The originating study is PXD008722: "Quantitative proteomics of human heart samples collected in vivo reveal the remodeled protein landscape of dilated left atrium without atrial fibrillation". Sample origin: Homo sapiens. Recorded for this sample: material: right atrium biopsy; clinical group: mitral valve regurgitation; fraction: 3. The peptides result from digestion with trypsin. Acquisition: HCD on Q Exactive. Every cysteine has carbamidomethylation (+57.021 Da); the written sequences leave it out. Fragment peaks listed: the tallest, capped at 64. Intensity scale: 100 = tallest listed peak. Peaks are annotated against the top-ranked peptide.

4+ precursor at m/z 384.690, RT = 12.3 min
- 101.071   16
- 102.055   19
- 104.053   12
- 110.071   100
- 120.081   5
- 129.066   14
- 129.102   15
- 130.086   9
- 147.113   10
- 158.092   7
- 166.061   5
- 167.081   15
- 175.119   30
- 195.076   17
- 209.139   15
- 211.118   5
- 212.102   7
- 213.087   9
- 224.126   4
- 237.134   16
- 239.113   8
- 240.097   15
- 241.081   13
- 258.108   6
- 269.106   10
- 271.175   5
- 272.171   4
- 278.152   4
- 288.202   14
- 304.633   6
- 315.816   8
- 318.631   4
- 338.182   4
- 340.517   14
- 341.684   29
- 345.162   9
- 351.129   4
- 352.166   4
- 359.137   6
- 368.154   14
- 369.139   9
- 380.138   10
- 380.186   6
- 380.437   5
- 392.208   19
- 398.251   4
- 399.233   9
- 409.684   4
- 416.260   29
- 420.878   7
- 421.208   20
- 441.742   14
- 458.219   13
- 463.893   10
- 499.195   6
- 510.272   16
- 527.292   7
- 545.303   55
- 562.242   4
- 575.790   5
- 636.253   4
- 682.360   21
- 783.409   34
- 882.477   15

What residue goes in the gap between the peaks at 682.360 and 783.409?
Taking the difference yields 101.049, in agreement with threonine (T), residue mass 101.048.

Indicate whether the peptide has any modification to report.
None to report.

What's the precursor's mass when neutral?
1534.731 Da. Working: subtract the proton mass 1.00728 from the m/z, then multiply by 4.

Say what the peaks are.
175.12 is y1 +R | 288.20 is y2 +I | 416.26 is y3 +Q | 545.30 is y4 +E | 682.36 is y5 +H | 341.68 is y5^2 | 783.41 is y6 +T | 392.21 is y6^2 | 882.48 is y7 +V | 441.74 is y7^2 | 510.27 is y8^2 +H | 340.52 is y8^3 | 575.79 is y9^2 +M | 258.11 is b2 +QE | 158.09 is y1-17 | 271.18 is y2-17 | 398.25 is y3-18 | 399.23 is y3-17 | 527.29 is y4-18 | 240.10 is b2-18 | 241.08 is b2-17 | 368.15 is b3-18 | 369.14 is b3-17 | 499.20 is b4-18 | 636.25 is b5-18 | 318.63 is b5-18^2 | 101.07 is a1 | 380.19 is precursor-18^4 | 380.44 is precursor-17^4 | 209.14 is int(HV-28) | 211.12 is int(TH-28) | 237.13 is int(HV) | 239.11 is int(TH) | 269.11 is int(MH) | 338.18 is int(HVT) | 102.06 is Imm-E | 104.05 is Imm-M | 110.07 is Imm-H

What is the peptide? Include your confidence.
QEQMHVTHEQIR [99%]

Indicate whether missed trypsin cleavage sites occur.
No site was missed.

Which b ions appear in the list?
b2.

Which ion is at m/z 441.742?
The signal at m/z 441.742 corresponds to y7^2, namely the last 7 residues (VTHEQIR), charge 2+.